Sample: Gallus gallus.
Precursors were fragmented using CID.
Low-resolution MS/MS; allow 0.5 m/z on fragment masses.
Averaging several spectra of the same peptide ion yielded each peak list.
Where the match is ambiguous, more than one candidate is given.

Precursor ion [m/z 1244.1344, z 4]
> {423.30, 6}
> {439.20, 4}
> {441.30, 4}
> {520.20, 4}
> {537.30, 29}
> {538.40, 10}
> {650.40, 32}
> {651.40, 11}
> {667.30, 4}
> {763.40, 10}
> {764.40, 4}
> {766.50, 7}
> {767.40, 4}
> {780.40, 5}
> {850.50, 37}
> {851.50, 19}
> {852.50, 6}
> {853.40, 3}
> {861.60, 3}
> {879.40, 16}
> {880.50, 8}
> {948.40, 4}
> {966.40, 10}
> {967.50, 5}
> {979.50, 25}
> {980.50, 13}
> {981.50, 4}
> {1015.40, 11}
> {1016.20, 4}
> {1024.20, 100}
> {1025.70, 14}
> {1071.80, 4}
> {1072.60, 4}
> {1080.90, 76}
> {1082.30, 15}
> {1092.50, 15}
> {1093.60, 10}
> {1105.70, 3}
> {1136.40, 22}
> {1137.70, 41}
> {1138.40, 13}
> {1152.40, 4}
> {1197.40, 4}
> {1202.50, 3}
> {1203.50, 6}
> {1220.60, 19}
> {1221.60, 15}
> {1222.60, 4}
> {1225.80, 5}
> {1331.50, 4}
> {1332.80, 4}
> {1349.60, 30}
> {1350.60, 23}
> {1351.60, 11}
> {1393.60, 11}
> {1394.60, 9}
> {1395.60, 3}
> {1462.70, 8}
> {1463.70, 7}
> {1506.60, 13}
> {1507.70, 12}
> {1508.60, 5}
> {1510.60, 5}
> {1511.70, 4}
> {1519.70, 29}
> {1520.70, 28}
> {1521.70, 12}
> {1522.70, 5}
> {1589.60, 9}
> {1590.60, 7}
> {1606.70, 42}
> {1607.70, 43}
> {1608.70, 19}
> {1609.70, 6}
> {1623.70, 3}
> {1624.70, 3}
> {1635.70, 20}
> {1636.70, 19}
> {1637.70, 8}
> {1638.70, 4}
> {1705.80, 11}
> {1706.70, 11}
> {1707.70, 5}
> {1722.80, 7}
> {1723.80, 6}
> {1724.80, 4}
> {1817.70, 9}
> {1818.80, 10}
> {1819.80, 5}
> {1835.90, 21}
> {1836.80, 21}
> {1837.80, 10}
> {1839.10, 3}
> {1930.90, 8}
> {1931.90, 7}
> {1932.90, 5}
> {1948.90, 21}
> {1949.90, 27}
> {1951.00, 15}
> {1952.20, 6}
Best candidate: VASM(ox)ASEKM(ox)KILELPFASGTM(ox)SMLVLLPDEVSGLEQLESIINFEK
Conf.: low
Competing matches: VASM(ox)ASEKM(ox)KILELPFASGTMSM(ox)LVLLPDEVSGLEQLESIINFEK - very low; VASM(ox)ASEKMKILELPFASGTM(ox)SM(ox)LVLLPDEVSGLEQLESIINFEK - very low; VASMASEKM(ox)KILELPFASGTM(ox)SM(ox)LVLLPDEVSGLEQLESIINFEK - very low
From protein: Ovalbumin (SERPINB14, P01012) | Protein positions: 220-264 | Organism: Gallus gallus
Peak labels (best match):
- y3, 423.30
- y4-17, 520.20
- y4, 537.30
- y4 13C, 538.40
- y5, 650.40
- y5 13C, 651.40
- y6, 763.40
- y6 13C, 764.40
- y7, 850.50
- y7 13C, 851.50
- y8, 979.50
- y8 13C, 980.50
- y18^2+, 1024.20
- y19^2+, 1080.90
- y9, 1092.50
- y9 13C, 1093.60
- y10-18, 1202.50
- y10, 1220.60
- y10 13C, 1221.60
- y11, 1349.60
- y11 13C, 1350.60
- y12, 1462.70
- y12 13C, 1463.70
- y13, 1519.70
- y13 13C, 1520.70
- y14, 1606.70
- y14 13C, 1607.70
- y15, 1705.80
- y15 13C, 1706.70
- y35-18^2+, 1930.90
- b18-17, 1948.90
- y17, 1949.90
- y17 13C, 1951.00